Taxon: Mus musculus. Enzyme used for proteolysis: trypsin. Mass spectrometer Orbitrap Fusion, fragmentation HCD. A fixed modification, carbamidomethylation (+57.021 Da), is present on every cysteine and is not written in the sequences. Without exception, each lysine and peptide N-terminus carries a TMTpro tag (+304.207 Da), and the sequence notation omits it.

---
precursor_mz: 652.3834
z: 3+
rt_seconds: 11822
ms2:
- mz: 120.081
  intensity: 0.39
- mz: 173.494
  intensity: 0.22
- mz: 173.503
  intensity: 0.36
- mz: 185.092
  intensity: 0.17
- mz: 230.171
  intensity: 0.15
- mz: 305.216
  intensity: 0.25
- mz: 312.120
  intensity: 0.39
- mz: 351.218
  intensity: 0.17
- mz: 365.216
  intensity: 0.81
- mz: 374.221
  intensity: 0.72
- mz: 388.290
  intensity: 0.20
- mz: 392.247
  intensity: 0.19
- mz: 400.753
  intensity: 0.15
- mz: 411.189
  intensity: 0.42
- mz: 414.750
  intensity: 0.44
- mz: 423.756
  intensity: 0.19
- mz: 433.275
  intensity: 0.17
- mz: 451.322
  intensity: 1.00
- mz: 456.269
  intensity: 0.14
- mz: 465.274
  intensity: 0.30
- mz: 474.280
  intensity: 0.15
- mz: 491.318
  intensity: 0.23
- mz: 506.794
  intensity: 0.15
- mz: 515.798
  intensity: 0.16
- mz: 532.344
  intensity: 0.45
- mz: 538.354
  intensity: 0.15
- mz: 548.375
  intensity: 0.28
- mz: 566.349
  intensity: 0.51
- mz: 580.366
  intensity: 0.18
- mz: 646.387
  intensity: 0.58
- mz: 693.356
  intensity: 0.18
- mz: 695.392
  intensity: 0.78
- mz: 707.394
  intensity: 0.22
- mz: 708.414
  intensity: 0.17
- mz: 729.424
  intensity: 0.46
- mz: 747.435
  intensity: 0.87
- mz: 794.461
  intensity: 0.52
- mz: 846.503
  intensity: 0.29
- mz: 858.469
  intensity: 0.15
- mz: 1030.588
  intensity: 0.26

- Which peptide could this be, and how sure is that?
  1) AGVNTVTTLVEN(+0.98)K (prob. 99%)

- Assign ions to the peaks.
  y1 (451.322), y2 (566.349), y3 (695.392), y4 (794.461), b2 (433.275), b3 (532.344), b4 (646.387), b5 (747.435), b6 (846.503), b5-H2O (729.424), b8-H2O (1030.588), cleaved tag (305.216)